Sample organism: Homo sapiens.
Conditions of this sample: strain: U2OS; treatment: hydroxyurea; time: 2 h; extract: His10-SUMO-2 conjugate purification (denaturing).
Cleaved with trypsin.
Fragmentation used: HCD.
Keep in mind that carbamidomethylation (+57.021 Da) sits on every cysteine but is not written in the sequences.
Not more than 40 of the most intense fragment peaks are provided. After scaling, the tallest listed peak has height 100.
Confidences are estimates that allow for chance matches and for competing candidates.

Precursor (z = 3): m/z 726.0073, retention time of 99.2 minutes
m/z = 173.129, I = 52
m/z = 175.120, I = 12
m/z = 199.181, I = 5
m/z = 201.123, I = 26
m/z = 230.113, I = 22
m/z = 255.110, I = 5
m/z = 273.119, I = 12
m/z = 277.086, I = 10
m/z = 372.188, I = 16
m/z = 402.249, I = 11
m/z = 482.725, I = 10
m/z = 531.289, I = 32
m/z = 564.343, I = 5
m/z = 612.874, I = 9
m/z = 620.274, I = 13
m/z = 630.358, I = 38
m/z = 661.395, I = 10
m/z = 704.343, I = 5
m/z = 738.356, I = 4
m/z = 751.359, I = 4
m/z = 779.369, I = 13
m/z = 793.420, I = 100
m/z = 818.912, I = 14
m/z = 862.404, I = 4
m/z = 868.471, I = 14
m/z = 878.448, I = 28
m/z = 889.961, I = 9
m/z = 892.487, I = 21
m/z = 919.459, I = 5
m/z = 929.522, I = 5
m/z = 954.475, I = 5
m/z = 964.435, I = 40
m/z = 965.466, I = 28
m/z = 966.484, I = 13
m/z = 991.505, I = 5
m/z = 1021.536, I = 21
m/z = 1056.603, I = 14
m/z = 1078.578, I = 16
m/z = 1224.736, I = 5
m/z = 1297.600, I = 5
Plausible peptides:
1. SIFNSAMQEM[+15.9949]EVYVENIR, 0.90
2. SIFNSAM[+15.9949]QEMEVYVENIR, 0.10
Localization is not certain.
Mods: oxidation on M10
Formula: C93H146N24O32S2
Bond coverage: 9 of 17
Species: Homo sapiens
Residues whose order the peaks leave open: S1-I2, F3-Q8, E9-M10, N16-I17
Fragment annotation (top candidate): 793.420 y6+; 173.129 a2+; 630.358 y5+; 531.289 y4+; 201.123 b2+; 892.487 y7+; 1021.536 y8+; 175.120 y1+; 273.119 internal NSA; 402.249 y3+; 277.086 internal EM[+15.9949]; 255.110 internal NSA-H2O; 1297.600 y10+; 704.343 y11-H2O++